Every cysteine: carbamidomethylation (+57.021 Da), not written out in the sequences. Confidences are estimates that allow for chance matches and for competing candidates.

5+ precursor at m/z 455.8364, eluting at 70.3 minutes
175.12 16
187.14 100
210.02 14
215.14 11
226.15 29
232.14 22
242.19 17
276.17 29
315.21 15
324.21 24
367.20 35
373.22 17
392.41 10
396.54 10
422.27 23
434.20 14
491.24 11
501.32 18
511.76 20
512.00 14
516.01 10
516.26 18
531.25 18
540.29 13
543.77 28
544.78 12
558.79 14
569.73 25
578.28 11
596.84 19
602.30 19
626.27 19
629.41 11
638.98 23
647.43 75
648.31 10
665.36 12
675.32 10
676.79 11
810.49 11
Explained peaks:
187.14,a2
215.14,b2
324.21,y5²⁺
373.22,internal-PKF
422.27,y3
501.32,internal-PKFK
578.28,y14³⁺
596.84,y10²⁺
647.43,y5
665.36,y11²⁺
676.79,b12²⁺
810.49,y6
Best hit: TLKEACDQHGPDLYPKFKK, 0.45 or TLKEACDQHGPDIYPKFKK, 0.45
Mass alone cannot separate the I and L versions.

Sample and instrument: The study covers Homo sapiens and Mus musculus. Cleaved with trypsin. Recorded on Q Exactive.